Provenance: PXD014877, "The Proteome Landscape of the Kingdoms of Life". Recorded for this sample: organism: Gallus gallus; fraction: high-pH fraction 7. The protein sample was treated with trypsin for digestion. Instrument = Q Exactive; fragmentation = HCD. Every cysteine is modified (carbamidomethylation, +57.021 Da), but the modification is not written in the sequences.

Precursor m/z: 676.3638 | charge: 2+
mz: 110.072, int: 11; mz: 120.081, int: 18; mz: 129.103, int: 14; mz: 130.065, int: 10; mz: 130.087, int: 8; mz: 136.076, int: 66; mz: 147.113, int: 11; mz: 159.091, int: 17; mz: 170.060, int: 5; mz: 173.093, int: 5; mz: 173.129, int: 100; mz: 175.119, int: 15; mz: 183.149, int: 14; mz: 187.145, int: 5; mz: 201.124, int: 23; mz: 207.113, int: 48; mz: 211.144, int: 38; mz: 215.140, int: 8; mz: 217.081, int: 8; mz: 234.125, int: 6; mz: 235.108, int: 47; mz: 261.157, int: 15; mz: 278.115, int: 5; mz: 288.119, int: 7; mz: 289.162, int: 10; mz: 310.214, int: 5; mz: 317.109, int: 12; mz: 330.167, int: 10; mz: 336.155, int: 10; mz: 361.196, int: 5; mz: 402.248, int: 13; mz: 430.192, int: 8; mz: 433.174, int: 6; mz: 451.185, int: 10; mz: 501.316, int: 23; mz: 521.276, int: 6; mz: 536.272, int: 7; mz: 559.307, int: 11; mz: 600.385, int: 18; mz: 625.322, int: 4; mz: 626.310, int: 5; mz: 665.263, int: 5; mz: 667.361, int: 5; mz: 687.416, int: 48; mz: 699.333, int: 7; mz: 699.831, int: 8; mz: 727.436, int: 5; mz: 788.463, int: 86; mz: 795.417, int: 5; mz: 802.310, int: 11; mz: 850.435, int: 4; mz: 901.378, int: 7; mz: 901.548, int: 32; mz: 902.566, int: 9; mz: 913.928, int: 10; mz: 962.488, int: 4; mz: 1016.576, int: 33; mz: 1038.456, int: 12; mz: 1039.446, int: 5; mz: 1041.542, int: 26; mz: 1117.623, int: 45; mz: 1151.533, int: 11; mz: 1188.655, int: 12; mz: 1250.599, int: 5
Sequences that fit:
* YATDLTSVVLNR (firm, 99%)
Mods: none | Molecular formula: C59H98N16O20 | Error: -0.9 ppm | Share of listed intensity explained: 54% | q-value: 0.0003 | Protein's organism: Gallus gallus
Annotation:
mz: 110.072, int: 11 ?; mz: 120.081, int: 18 ?; mz: 129.103, int: 14 ?; mz: 130.065, int: 10 ?; mz: 130.087, int: 8 ?; mz: 136.076, int: 66 immonium Y; mz: 147.113, int: 11 ?; mz: 159.091, int: 17 ?; mz: 170.060, int: 5 ?; mz: 173.093, int: 5 internal AT; mz: 173.129, int: 100 ?; mz: 175.119, int: 15 y1; mz: 183.149, int: 14 ?; mz: 187.145, int: 5 internal LT-CO; mz: 201.124, int: 23 ?; mz: 207.113, int: 48 a2; mz: 211.144, int: 38 ?; mz: 215.140, int: 8 internal LT; mz: 217.081, int: 8 internal TD; mz: 234.125, int: 6 ?; mz: 235.108, int: 47 b2; mz: 261.157, int: 15 ?; mz: 278.115, int: 5 ?; mz: 288.119, int: 7 internal ATD; mz: 289.162, int: 10 y2; mz: 310.214, int: 5 ?; mz: 317.109, int: 12 ?; mz: 330.167, int: 10 internal TDL; mz: 336.155, int: 10 b3; mz: 361.196, int: 5 ?; mz: 402.248, int: 13 y3; mz: 430.192, int: 8 ?; mz: 433.174, int: 6 b4-H2O; mz: 451.185, int: 10 b4; mz: 501.316, int: 23 y4; mz: 521.276, int: 6 ?; mz: 536.272, int: 7 ?; mz: 559.307, int: 11 ?; mz: 600.385, int: 18 y5; mz: 625.322, int: 4 ?; mz: 626.310, int: 5 ?; mz: 665.263, int: 5 ?; mz: 667.361, int: 5 precursor-H2O++; mz: 687.416, int: 48 y6; mz: 699.333, int: 7 ?; mz: 699.831, int: 8 ?; mz: 727.436, int: 5 ?; mz: 788.463, int: 86 y7; mz: 795.417, int: 5 ?; mz: 802.310, int: 11 ?; mz: 850.435, int: 4 ?; mz: 901.378, int: 7 ?; mz: 901.548, int: 32 y8; mz: 902.566, int: 9 ?; mz: 913.928, int: 10 ?; mz: 962.488, int: 4 ?; mz: 1016.576, int: 33 y9; mz: 1038.456, int: 12 ?; mz: 1039.446, int: 5 ?; mz: 1041.542, int: 26 ?; mz: 1117.623, int: 45 y10; mz: 1151.533, int: 11 ?; mz: 1188.655, int: 12 y11; mz: 1250.599, int: 5 ?